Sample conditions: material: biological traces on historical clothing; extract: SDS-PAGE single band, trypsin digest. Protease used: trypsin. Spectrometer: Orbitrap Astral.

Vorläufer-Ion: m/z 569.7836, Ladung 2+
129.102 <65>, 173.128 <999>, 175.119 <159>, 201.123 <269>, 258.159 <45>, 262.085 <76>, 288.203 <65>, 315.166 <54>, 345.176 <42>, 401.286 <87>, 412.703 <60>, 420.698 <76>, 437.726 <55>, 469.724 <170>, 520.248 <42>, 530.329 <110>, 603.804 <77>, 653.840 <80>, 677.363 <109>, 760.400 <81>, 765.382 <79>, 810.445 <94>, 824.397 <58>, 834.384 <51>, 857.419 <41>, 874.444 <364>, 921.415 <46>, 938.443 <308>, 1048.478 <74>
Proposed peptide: TVNM(ox)M(ox)ELIR
Match probability: 0.99
Formula: C46H83N13O16S2
Precursor error: +0.4 ppm
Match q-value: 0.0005
Order not shown by the fragments: T1-V2
Interpreted peaks:
y1	175.119
y2	288.203
y3	401.286
y4	530.329
y5	677.363
y6	824.397
y6++	412.703
y7	938.443
y7++	469.724
b2	201.123
b3	315.166
y6-CH4SO	760.400
y7-CH4SO	874.444
y7-NH3	921.415
y7-CH4SO++	437.726
a2	173.128
internal NM(ox)	262.085